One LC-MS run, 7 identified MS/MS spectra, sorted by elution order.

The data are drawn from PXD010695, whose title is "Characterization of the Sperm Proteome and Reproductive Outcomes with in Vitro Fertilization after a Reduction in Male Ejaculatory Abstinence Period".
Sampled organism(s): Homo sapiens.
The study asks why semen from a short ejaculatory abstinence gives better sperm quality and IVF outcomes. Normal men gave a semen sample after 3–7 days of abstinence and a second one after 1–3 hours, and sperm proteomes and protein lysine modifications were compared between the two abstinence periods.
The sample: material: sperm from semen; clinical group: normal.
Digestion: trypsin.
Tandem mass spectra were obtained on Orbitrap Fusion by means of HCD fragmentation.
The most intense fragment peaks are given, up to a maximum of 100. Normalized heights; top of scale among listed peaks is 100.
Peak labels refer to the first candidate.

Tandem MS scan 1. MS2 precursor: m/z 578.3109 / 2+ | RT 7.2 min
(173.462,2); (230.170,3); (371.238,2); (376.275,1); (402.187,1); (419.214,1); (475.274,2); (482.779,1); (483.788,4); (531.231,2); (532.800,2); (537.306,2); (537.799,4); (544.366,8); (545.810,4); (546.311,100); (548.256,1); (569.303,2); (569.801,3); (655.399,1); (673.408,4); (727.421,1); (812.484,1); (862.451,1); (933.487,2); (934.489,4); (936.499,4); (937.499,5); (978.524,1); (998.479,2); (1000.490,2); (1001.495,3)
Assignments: 376.28 = y1 | 544.37 = y3 | 673.41 = y4 | 483.79 = y6^2 | 655.40 = y4-H2O | 812.48 = y5-NH3 | 475.27 = y6-NH3^2 | 419.21 = b3-CH4SO | 548.26 = b4-CH4SO | 546.31 = p-CH4SO^2 | 569.30 = p-H2O^2 | 569.80 = p-NH3^2 | 230.17 = whole tag
Peptide matches:
  [Acetyl]-M[Oxidation]HREPAK[TMT6plex] - 90%
Mods: acetylation on the N-terminus, oxidation on M1 and a TMT 6/10/11-plex tag on K7; Share of listed intensity explained: 74%; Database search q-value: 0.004; Source protein: ADP/ATP translocase 4 (SLC25A31, Q9H0C2)

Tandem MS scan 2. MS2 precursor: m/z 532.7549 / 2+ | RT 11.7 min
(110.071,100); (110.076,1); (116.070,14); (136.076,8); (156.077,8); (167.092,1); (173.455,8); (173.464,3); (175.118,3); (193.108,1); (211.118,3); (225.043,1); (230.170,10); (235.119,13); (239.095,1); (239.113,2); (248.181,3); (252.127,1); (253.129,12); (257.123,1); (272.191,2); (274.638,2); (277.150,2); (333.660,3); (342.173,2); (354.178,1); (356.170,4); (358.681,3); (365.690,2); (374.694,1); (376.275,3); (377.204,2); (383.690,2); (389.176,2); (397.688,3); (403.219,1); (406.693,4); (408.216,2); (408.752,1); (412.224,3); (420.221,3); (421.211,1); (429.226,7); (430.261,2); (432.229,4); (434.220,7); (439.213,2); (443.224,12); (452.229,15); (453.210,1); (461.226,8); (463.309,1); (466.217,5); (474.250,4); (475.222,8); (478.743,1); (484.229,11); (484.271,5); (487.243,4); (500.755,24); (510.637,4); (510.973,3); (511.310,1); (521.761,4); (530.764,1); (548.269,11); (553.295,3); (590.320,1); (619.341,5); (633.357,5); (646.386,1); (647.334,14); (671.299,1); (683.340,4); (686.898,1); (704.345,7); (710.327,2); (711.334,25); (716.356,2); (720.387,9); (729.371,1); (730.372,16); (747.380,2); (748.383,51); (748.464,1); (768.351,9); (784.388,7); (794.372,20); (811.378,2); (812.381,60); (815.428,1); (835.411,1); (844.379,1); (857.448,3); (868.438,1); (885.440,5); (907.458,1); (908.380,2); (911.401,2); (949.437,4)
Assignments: 116.07 = y1 | 253.13 = y2 | 354.18 = y3 | 377.20 = b1 | 434.22 = b2 | 548.27 = b3 | 711.33 = b4 | 812.38 = b5 | 949.44 = b6 | 475.22 = b6^2 | 235.12 = y2-H2O | 484.27 = b3-CH4SO | 647.33 = b4-CH4SO | 748.38 = b5-CH4SO | 794.37 = b5-H2O | 885.44 = b6-CH4SO | 466.22 = b6-H2O^2 | 683.34 = a4 | 784.39 = a5 | 500.76 = p-CH4SO^2 | 211.12 = int. TH-CO | 239.11 = int. TH | 110.07 = immonium H | 136.08 = immonium Y | 230.17 = whole tag
Peptide matches:
  [TMT6plex]-M[Oxidation]GNYTHP - 99%
Mods: a TMT 6/10/11-plex tag on the N-terminus and oxidation on M1; Share of listed intensity explained: 62%; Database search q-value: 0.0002; Source protein: Cilia- and flagella-associated protein 77 (CFAP77, Q6ZQR2)

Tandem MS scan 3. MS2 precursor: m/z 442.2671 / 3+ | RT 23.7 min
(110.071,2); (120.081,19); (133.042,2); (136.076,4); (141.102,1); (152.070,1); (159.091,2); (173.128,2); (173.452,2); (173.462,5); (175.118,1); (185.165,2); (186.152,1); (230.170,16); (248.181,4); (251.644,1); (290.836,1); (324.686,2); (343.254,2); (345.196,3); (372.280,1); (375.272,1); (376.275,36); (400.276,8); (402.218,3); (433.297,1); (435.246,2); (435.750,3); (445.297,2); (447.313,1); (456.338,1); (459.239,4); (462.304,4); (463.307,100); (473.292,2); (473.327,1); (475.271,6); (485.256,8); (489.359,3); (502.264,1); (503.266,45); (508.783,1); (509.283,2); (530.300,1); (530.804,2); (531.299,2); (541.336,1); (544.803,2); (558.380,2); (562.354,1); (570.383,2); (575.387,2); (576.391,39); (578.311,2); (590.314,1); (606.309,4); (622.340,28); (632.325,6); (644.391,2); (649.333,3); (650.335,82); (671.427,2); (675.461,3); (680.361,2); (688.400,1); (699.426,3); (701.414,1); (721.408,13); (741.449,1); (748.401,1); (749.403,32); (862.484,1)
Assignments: 376.28 = y1 | 463.31 = y2 | 576.39 = y3 | 675.46 = y4 | 345.20 = b1 | 402.22 = b2 | 503.27 = b3 | 650.34 = b4 | 749.40 = b5 | 862.48 = b6 | 445.30 = y2-H2O | 558.38 = y3-H2O | 485.26 = b3-H2O | 632.33 = b4-H2O | 475.27 = a3 | 622.34 = a4 | 721.41 = a5 | 120.08 = immonium F | 230.17 = whole tag
Peptide matches:
  [TMT6plex]-DGTFVISK[TMT6plex] - 99%
Mods: a TMT 6/10/11-plex tag on the N-terminus and a TMT 6/10/11-plex tag on K8; Share of listed intensity explained: 80%; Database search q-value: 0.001; Source protein: Phosphatidylglycerophosphatase and protein-tyrosine phosphatase 1 (PTPMT1, Q8WUK0)

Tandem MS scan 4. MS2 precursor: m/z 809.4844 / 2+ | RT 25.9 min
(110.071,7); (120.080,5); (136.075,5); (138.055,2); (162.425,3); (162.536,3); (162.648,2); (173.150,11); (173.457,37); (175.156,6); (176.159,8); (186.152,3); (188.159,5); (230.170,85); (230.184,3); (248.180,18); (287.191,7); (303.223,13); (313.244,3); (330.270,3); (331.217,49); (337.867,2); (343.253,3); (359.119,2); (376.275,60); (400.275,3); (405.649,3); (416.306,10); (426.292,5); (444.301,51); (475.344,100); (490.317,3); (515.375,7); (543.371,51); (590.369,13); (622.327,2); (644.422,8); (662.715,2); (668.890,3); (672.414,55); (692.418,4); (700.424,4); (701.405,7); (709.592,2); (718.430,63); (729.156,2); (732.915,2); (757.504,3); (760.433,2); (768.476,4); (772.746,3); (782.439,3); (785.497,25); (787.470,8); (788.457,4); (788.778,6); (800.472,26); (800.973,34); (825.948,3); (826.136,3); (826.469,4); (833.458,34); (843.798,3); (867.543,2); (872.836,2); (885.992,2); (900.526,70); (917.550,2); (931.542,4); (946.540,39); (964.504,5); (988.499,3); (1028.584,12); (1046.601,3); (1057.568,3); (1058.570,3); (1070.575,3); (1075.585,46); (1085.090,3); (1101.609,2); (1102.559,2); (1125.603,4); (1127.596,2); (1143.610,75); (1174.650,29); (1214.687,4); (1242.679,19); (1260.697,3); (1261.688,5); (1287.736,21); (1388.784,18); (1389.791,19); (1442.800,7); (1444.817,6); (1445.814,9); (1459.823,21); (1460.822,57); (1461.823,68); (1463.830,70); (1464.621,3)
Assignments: 376.28 = y1 | 475.34 = y2 | 590.37 = y3 | 718.43 = y4 | 833.46 = y5 | 946.54 = y6 | 1075.59 = y7 | 1174.65 = y8 | 1287.74 = y9 | 331.22 = b1 | 444.30 = b2 | 543.37 = b3 | 672.41 = b4 | 785.50 = b5 | 900.53 = b6 | 1028.58 = b7 | 1143.61 = b8 | 1242.68 = b9 | 700.42 = y4-H2O | 701.41 = y4-NH3 | 1057.57 = y7-H2O | 426.29 = b2-H2O | 1125.60 = b8-H2O | 303.22 = a1 | 416.31 = a2 | 515.38 = a3 | 644.42 = a4 | 757.50 = a5 | 1214.69 = a9 | 800.47 = p-H2O^2 | 359.12 = int. DQD | 230.17 = whole tag | 800.97 = p-H2O^2 iso1 | 1058.57 = y7-H2O iso1
Peptide matches:
  [TMT6plex]-TLVELDQDVK[TMT6plex] - 90%
Mods: a TMT 6/10/11-plex tag on the N-terminus and a TMT 6/10/11-plex tag on K10; Share of listed intensity explained: 66%; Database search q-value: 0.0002; Source protein: Coiled-coil domain-containing protein 40 (CCDC40, Q4G0X9)

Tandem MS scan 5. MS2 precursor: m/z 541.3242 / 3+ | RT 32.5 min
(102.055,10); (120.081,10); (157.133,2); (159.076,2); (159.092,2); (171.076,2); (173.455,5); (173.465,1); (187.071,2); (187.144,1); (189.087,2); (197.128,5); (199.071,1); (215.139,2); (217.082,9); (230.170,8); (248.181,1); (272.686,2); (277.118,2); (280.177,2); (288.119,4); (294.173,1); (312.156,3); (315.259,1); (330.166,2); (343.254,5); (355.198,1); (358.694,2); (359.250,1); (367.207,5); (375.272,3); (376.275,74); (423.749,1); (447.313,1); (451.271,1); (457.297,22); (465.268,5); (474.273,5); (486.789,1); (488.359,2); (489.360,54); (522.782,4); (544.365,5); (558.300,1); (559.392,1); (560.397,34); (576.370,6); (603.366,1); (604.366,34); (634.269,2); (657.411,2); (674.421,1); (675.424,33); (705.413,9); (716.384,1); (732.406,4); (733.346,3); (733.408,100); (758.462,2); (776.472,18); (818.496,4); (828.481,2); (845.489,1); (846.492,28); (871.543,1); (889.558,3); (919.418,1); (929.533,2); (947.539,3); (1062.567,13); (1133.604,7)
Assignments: 376.28 = y1 | 489.36 = y2 | 560.40 = y3 | 675.42 = y4 | 776.47 = y5 | 889.56 = y6 | 343.25 = b1 | 457.30 = b2 | 604.37 = b3 | 733.41 = b4 | 846.49 = b5 | 947.54 = b6 | 1062.57 = b7 | 1133.60 = b8 | 359.25 = y1-NH3 | 657.41 = y4-H2O | 758.46 = y5-H2O | 871.54 = y6-H2O | 716.38 = b4-NH3 | 828.48 = b5-H2O | 929.53 = b6-H2O | 315.26 = a1 | 576.37 = a3 | 705.41 = a4 | 818.50 = a5 | 159.08 = int. DA-CO | 187.07 = int. DA | 187.14 = int. LT-CO | 189.09 = int. TD-CO | 197.13 = int. LT-H2O | 199.07 = int. TD-H2O | 215.14 = int. LT | 217.08 = int. TD | 277.12 = int. FE | 288.12 = int. TDA | 312.16 = int. LTD-H2O | 330.17 = int. LTD | 102.06 = immonium E | 120.08 = immonium F | 230.17 = whole tag
Peptide matches:
  [TMT6plex]-LNFELTDALK[TMT6plex] - 99%
Mods: a TMT 6/10/11-plex tag on the N-terminus and a TMT 6/10/11-plex tag on K10; Share of listed intensity explained: 88%; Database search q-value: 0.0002; Source protein: Carnitine O-palmitoyltransferase 2, mitochondrial (CPT2, P23786)

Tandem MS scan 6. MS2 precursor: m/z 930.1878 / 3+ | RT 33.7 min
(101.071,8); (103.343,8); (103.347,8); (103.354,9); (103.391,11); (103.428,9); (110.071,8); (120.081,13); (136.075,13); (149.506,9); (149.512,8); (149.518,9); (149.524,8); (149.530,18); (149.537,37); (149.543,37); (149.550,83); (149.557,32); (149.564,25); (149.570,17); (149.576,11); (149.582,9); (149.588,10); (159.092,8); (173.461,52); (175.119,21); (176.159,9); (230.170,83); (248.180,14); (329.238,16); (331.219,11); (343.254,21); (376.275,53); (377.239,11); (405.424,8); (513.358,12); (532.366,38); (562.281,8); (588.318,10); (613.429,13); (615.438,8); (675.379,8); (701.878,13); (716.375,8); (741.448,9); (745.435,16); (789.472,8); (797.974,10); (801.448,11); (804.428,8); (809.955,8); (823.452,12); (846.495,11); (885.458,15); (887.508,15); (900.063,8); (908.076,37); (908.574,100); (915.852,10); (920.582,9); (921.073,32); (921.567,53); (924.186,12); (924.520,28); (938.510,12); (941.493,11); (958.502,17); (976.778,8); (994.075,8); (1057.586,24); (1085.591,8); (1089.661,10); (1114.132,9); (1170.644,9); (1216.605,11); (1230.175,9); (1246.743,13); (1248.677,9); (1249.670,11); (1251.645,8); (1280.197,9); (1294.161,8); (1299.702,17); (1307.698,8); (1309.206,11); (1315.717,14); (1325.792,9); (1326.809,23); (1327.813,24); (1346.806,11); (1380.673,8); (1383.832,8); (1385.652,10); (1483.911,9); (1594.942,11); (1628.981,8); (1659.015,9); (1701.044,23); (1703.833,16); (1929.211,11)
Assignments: 175.12 = y1 | 675.38 = y6 | 804.43 = y7 | 745.44 = y11^2 | 809.96 = y12^2 | 331.22 = b1 | 588.32 = b3 | 716.38 = b4 | 958.50 = b6 | 1057.59 = b7 | 1170.64 = b8 | 1299.70 = b9 | 1114.13 = b15^2 | 1307.70 = b19^2 | 801.45 = y12-NH3^2 | 941.49 = b6-NH3 | 924.19 = p-H2O^3 | 924.52 = p-NH3^3 | 101.07 = immonium Q | 230.17 = whole tag
Peptide matches:
  [TMT6plex]-TQEQLEVLESLK[TMT6plex]QELATSQR - 90%
Mods: a TMT 6/10/11-plex tag on the N-terminus and a TMT 6/10/11-plex tag on K12; Share of listed intensity explained: 20%; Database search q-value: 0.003; Source protein: Huntingtin-interacting protein 1 (HIP1, O00291)

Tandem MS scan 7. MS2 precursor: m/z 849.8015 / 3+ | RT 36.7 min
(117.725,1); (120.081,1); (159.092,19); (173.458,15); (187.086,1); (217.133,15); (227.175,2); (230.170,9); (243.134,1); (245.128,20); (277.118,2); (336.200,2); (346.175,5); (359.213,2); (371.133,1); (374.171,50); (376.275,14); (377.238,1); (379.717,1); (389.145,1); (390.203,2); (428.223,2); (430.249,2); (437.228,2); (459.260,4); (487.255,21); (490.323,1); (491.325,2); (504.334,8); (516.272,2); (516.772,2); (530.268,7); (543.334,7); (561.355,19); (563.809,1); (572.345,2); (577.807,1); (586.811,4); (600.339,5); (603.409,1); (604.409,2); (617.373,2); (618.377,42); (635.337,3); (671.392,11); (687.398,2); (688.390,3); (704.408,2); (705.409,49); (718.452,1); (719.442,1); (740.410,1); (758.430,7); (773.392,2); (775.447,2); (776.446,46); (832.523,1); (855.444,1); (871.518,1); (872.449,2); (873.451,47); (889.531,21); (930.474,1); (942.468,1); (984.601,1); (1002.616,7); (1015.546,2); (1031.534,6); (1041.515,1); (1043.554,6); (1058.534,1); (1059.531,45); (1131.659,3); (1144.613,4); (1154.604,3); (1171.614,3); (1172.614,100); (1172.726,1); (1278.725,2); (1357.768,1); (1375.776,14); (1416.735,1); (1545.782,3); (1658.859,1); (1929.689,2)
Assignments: 376.28 = y1 | 504.33 = y2 | 561.36 = y3 | 618.38 = y4 | 705.41 = y5 | 776.45 = y6 | 889.53 = y7 | 1002.62 = y8 | 1131.66 = y9 | 1278.73 = y10 | 1375.78 = y11 | 688.39 = y11^2 | 359.21 = b1 | 430.25 = b2 | 543.33 = b3 | 671.39 = b4 | 758.43 = b5 | 873.45 = b6 | 1059.53 = b7 | 1172.61 = b8 | 1416.74 = b10 | 1545.78 = b11 | 1658.86 = b12 | 687.40 = y5-H2O | 871.52 = y7-H2O | 984.60 = y8-H2O | 1357.77 = y11-H2O | 740.41 = b5-H2O | 855.44 = b6-H2O | 1041.52 = b7-H2O | 1154.60 = b8-H2O | 1031.53 = a7 | 1144.61 = a8 | 217.13 = int. PF-CO | 227.18 = int. LL | 243.13 = int. EL | 245.13 = int. PF | 277.12 = int. FE | 371.13 = int. SDW-H2O | 374.17 = int. PFE | 389.15 = int. SDW | 390.20 = int. FEL | 487.26 = int. LPFE | 600.34 = int. PFELL | 120.08 = immonium F | 159.09 = immonium W | 230.17 = whole tag
Peptide matches:
  [TMT6plex]-EALQSDWLPFELLASGGQK[TMT6plex] - 99%
Mods: a TMT 6/10/11-plex tag on the N-terminus and a TMT 6/10/11-plex tag on K19; Share of listed intensity explained: 87%; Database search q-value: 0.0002; Source protein: UBX domain-containing protein 6 (UBXN6, Q9BZV1)